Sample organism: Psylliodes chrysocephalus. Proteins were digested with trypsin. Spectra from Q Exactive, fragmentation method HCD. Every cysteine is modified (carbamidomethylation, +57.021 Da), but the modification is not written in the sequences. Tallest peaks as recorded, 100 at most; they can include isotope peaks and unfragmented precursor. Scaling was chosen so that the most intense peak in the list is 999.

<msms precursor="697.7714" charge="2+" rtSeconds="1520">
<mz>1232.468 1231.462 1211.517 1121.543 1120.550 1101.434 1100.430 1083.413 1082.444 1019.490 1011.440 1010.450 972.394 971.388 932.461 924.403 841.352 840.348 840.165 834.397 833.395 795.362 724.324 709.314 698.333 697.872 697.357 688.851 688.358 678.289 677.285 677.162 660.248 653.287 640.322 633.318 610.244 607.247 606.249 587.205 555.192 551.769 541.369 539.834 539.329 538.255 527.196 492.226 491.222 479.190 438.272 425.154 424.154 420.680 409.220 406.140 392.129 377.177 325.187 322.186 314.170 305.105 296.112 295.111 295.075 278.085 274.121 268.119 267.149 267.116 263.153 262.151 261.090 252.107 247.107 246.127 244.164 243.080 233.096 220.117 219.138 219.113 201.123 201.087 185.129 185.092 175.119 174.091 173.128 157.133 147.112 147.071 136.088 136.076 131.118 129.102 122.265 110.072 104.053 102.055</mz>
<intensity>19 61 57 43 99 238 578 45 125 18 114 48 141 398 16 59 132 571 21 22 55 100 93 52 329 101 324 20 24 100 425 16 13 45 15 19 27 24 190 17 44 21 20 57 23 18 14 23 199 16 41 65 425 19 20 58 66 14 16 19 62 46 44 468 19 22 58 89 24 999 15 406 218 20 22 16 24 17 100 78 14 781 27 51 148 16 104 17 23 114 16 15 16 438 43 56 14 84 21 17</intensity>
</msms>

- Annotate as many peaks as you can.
  175.12 y1 +R, 262.15 y2 +S, 377.18 y3 +D, 491.22 y4 +N, 606.25 y5 +D, 677.29 y6 +A, 840.35 y7 +Y, 420.68 y7^2+, 971.39 y8 +M, 1100.43 y9 +E, 1231.46 y10 +M, 295.11 b2 +YM, 424.15 b3 +E, 555.19 b4 +M, 1083.41 y9-NH3, 406.14 b3-H2O, 267.12 a2, 527.20 a4, 233.10 int ME-CO, 243.08 int ME-H2O, 261.09 int ME, 392.13 int MEM, 102.06 Imm-E, 104.05 Imm-M, 136.08 Imm-Y, 263.15 y2 isotope, 268.12 a2 isotope, 296.11 b2 isotope, 425.15 b3 isotope, 492.23 y4 isotope, 607.25 y5 isotope, 678.29 y6 isotope, 841.35 y7 isotope, 972.39 y8 isotope, 1101.43 y9 isotope, 1232.47 y10 isotope

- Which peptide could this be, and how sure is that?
  YMEMYADNDSR (0.99)

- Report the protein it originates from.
  Acetyl-CoA carboxylase (PSYICH_LOCUS350, A0A9P0CJ11), residues 2173 to 2183.

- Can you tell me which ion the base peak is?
  Identity of m/z 267.116: a2 - the first 2 residues (YM), charge 1+, minus CO.

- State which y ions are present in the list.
  y1, y2, y3, y4, y5, y6, y7, y8, y9 and y10.